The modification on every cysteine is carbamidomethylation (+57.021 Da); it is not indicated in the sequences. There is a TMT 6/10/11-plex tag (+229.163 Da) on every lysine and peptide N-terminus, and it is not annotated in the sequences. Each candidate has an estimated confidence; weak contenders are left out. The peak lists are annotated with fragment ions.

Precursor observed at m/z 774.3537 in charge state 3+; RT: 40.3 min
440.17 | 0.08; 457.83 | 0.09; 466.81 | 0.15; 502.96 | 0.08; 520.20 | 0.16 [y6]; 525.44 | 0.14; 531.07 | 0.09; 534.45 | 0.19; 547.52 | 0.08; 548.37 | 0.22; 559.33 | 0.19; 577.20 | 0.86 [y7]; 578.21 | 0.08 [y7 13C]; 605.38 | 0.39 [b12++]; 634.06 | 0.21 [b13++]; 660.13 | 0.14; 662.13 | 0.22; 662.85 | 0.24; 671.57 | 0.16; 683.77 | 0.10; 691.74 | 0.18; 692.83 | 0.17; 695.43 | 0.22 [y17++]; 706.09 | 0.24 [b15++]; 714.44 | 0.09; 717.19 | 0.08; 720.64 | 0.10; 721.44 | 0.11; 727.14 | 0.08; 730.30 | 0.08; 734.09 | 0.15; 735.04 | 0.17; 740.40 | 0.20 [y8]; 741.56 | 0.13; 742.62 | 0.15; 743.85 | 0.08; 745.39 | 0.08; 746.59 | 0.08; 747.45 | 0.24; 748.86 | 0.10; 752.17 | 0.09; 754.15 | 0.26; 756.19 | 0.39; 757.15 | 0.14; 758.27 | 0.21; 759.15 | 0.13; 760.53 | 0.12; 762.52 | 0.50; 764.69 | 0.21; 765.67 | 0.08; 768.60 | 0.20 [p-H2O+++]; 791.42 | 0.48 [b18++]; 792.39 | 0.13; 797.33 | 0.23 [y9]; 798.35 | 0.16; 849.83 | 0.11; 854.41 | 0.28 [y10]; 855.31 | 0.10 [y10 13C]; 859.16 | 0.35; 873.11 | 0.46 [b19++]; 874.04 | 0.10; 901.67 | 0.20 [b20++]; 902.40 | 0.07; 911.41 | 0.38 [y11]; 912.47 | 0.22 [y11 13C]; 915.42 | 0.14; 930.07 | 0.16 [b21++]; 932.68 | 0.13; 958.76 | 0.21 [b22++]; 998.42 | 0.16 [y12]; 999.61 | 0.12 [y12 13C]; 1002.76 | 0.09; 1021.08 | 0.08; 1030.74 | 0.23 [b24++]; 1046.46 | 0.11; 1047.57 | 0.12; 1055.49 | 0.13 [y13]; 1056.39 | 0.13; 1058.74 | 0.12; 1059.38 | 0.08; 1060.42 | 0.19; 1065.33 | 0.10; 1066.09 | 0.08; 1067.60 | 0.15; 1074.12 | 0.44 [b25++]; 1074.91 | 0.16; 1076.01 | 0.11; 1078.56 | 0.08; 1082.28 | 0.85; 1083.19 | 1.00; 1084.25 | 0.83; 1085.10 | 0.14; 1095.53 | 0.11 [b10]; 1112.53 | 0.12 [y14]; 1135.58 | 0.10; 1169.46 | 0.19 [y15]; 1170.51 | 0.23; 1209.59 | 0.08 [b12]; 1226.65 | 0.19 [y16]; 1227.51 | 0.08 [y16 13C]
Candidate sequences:
  GSRGGSGGSYGGGGSGGGYGGGSGSR: 0.99
Mods: only the fixed ones
Molecular formula: C88[13C]4H142N33[15N]O37
Backbone bonds with an ion: 16 of 25
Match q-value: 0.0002
Species: Homo sapiens

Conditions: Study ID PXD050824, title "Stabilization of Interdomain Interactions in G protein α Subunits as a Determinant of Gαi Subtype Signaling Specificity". The sample is from Homo sapiens. Proteins were digested with trypsin. The spectra come from Orbitrap Fusion, and fragmentation was by CID. MS2 resolution: low (0.5 m/z tolerance).